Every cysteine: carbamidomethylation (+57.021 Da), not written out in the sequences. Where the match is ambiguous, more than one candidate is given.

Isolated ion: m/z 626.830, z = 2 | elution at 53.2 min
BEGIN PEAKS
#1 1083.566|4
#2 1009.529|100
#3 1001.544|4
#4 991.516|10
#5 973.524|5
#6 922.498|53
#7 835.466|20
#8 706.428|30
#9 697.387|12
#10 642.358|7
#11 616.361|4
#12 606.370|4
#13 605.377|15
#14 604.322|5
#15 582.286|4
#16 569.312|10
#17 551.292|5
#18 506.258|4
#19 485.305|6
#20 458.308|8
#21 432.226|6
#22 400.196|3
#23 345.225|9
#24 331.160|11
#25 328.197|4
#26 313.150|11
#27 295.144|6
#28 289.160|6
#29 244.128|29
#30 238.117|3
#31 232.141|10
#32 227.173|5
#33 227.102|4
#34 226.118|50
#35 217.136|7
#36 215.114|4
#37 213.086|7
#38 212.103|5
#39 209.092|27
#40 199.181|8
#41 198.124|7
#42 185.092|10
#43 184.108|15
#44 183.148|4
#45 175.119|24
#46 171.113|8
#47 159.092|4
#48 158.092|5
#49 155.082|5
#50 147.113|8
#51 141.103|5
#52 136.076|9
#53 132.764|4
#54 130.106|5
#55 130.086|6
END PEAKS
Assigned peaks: 175.119 y_1, 232.141 y_2, 345.225 y_3, 458.308 y_4, 605.377 y_5, 706.428 y_6, 835.466 y_7, 922.498 y_8, 1009.529 y_9, 569.312 y_10^2, 244.128 b_2, 331.160 b_3, 158.092 y_1-17, 215.114 y_2-17, 328.197 y_3-17, 991.516 y_9-18, 226.118 b_2-18, 227.102 b_2-17, 313.150 b_3-18, 171.113 int LG
Proposed peptide: DKSSETFILGR (0.99)
Mods: none
Bond coverage: 10 of 10
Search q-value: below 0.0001
Protein match: Ribosomal RNA large subunit methyltransferase E (rlmE, Q1LLA8)
Location: 205-215
Precursor neutral mass: 1251.645 Da
Order not shown by the fragments: none

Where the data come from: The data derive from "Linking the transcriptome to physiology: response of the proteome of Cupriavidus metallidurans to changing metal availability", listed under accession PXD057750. The sample comes from Cupriavidus metallidurans CH34. Sample conditions: medium: Tris-buffered mineral salt medium with sodium gluconate. Protease used: trypsin. Mass spectrometer: Orbitrap Exploris 480. Fragmentation method: HCD.